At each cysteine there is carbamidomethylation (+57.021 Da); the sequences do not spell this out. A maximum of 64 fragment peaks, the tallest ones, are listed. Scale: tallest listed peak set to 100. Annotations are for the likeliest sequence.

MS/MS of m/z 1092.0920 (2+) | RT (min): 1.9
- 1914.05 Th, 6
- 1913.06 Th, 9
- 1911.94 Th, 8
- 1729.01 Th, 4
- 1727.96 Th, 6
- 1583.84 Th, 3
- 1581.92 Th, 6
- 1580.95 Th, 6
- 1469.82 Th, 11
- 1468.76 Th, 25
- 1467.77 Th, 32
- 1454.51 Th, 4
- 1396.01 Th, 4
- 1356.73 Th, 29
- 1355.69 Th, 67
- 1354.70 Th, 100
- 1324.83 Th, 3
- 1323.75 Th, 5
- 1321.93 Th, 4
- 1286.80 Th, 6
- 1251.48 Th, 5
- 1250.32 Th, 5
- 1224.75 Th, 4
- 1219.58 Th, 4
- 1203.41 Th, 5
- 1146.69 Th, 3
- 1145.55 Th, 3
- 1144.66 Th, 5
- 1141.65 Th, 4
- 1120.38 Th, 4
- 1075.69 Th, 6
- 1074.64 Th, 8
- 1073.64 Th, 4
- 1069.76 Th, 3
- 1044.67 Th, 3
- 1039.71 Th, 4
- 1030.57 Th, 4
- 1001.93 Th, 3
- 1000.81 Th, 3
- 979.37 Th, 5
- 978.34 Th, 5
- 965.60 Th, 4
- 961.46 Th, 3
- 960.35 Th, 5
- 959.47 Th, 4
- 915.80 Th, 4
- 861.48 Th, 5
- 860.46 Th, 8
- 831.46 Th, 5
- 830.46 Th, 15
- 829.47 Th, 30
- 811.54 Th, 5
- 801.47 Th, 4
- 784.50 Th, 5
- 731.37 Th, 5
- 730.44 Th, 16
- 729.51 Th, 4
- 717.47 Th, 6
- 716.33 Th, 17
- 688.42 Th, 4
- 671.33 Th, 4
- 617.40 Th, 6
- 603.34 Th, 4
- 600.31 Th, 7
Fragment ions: y12 (1354.70), y12 M+1 (1355.69), y13 (1467.77), b8 (829.47), y13 M+1 (1468.76), b7 (716.33), b8 M+1 (830.46), b18 M+1 (1913.06), y7 (860.46), b18 (1911.94), y5 (600.31), y14 (1580.95), b7 M+1 (717.47), y14 M+1 (1581.92), y15 (1727.96), y7 M+1 (861.48), b8-H2O (811.54), b13 (1323.75), y10 (1144.66), a8 (801.47), y9 (1030.57), a7 (688.42), y15 M+1 (1729.01), b6 (603.34), y8 (959.47), b10 (1039.71), b12 (1224.75), y6 (729.51), b13 M+1 (1324.83), y10 M+1 (1145.55), b15 (1583.84)
Peptide call: VAGEVFILPLNAVMESLQPR
Probability: 0.99
Close rivals: none in contention
PTMs: none | Calculated monoisotopic mass: 2182.1820 Da | Error: -5.8 ppm | Share of listed intensity explained: 68% | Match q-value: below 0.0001 | Order not fixed by the main ion series: V1-V5, P9-L10, S16-Q18, P19-R20

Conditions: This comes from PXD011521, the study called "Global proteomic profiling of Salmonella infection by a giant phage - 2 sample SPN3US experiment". enzyme=trypsin. The measurements were made on LTQ Orbitrap Velos. MS2 resolution: low (0.5 m/z tolerance).